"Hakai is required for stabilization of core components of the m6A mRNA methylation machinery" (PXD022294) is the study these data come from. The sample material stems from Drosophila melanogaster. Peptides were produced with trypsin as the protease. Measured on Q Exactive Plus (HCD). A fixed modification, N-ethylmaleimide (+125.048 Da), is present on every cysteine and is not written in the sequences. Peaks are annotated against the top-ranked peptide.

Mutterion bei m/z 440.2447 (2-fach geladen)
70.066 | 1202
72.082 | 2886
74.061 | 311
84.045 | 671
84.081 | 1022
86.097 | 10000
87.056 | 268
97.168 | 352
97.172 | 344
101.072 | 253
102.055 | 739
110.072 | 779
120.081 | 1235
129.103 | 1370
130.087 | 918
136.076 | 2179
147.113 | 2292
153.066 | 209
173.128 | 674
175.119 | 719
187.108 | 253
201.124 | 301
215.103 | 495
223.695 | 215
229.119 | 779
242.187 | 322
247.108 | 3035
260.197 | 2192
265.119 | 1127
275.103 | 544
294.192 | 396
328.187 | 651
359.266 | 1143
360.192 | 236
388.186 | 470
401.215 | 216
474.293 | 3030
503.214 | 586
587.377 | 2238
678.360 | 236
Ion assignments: {"immonium L/I": 86.10, "y4": 474.29, "immonium V": 72.08, "y1": 147.11, "y5": 587.38, "y2": 260.20, "immonium Y": 136.08, "y1-H2O": 129.10, "y3": 359.27, "a2": 265.12, "immonium K-NH3": 84.08, "y1-NH3": 130.09, "int(LD)": 229.12, "a1": 102.06, "immonium E-H2O": 84.05, "int(LDV)": 328.19, "b4-H2O": 503.21, "b2-H2O": 275.10, "int(DV)": 215.10, "b3-H2O": 388.19, "y5++": 294.19, "y2-H2O": 242.19, "int(LD-CO)": 201.12, "int(DV-CO)": 187.11}
Shortlist:
- EYLDVLK (firm, 99%)
PTMs: none; Molecular formula: C41H66N8O13; Monoisotopic mass: 878.4749 Da; Precursor mass error: -0.1 ppm; Explained intensity: 78%; Protein: RanBP21 (Ranbp21, Q9BP41); Protein's organism: Drosophila melanogaster; Measured neutral mass: 878.475 Da; Stretches of unproven order: E1-Y2